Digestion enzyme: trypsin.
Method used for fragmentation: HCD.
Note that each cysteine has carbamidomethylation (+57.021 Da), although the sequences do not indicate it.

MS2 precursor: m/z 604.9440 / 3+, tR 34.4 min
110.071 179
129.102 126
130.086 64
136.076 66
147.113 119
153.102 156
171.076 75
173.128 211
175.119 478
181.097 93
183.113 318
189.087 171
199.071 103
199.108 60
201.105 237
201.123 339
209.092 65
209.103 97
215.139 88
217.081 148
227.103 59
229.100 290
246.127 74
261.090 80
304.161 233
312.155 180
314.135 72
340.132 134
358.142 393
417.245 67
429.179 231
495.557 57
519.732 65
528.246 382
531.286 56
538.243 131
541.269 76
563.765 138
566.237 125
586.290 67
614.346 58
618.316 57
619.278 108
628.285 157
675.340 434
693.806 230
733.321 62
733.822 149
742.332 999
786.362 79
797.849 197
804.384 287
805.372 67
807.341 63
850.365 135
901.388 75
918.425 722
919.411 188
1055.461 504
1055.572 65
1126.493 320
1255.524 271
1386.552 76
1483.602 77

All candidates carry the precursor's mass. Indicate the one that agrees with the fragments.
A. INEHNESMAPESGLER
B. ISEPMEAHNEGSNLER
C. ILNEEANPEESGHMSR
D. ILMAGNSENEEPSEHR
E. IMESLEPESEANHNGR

ISEPMEAHNEGSNLER, option B. A count of matched b and y ions gives 4 for A, 15 for B, 2 for C, 4 for D and 2 for E.

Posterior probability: 0.99
Labelled peaks:
- 742.332: y13(2+)
- 918.425: y8
- 175.119: y1
- 675.340: y6
- 358.142: internal EPM
- 528.246: y9(2+)
- 201.123: b2
- 183.113: b2-H2O
- 229.100: internal PM
- 804.384: y7
- 201.105: internal PM-CO
- 304.161: y2
- 429.179: internal PMEA
- 693.806: y12(2+)
- 173.128: a2
- 797.849: y14-H2O(2+)
- 312.155: b3-H2O
- 110.071: Imm-H
- 189.087: internal SE-CO
- 628.285: y11(2+)
- 733.822: y13-NH3(2+)
- 217.081: internal SE
- 563.765: y10(2+)
- 850.365: y15(2+)
- 340.132: internal EPM-H2O
- 566.237: internal PMEAH
- 619.278: y11-H2O(2+)
- 199.071: internal SE-H2O
- 209.103: internal AH
- 261.090: internal ME
- 314.135: internal SEP
- 417.245: y3
- 519.732: y9-NH3(2+)
- 209.092: internal EP-H2O
- 733.321: y13-H2O(2+)
- 199.108: internal EP-CO
- 227.103: internal EP
- 618.316: y5
- 531.286: y4